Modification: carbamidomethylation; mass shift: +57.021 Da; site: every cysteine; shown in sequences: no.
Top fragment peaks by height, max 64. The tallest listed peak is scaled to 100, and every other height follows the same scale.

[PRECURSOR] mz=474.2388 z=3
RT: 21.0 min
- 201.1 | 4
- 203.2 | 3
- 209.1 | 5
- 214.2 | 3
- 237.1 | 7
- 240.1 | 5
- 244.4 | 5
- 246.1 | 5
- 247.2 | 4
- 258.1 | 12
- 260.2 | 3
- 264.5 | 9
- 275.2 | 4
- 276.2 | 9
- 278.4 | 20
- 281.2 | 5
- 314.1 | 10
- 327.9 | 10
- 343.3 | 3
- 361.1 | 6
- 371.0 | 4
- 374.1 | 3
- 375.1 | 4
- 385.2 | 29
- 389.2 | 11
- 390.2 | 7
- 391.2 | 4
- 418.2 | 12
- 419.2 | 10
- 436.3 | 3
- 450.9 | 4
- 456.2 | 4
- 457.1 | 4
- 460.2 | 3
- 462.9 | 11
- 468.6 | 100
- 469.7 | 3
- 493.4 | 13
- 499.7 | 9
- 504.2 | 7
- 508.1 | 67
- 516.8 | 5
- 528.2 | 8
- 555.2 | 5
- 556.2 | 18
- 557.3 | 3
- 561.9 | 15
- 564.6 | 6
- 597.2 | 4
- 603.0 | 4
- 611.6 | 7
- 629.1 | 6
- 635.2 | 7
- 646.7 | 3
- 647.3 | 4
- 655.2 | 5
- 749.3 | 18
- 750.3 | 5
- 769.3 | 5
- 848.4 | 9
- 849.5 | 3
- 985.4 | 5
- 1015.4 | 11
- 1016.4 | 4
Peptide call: QAVHHVNMDIEK, 99%
Modified residues: none
Chemical formula: C60H97N19O19S
Theoretical neutral mass: 1419.6929 Da
Mass error: +1.2 ppm
Matched intensity: 59%
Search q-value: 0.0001
Taxon: Bacillus subtilis
Precursor neutral mass: 1419.695 Da
Order not fixed by the main ion series: Q1-V3, E11-K12
What each peak is: y2-H2O at 258.1, y2 at 276.2, b3-H2O at 281.2, b6-H2O²⁺ at 327.9, y3 at 389.2, b4-H2O at 418.2, b4 at 436.3, precursor-H2O³⁺ at 468.6, y8²⁺ at 493.4, y4 at 504.2, b9-H2O²⁺ or b9-NH3²⁺ at 508.1, b9²⁺ at 516.8, b5-NH3 at 556.2, b5-NH3 13C at 557.3, y9²⁺ at 561.9, y5 at 635.2, b6-NH3 at 655.2, y6 at 749.3, y6 13C at 750.3, y7 at 848.4, y7 13C at 849.5, y8 at 985.4, b9-NH3 at 1015.4, b9-NH3 13C at 1016.4

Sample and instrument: Sampled organism(s): Bacillus subtilis subsp. subtilis NCIB 3610 = ATCC 6051 = DSM 10. Conditions of this sample: strain: NCIB 3610; material: pellicle biofilm cells; time: 32 h. Proteins were proteolysed with trypsin. Method used for fragmentation: HCD. MS2 resolution: low (0.5 m/z tolerance).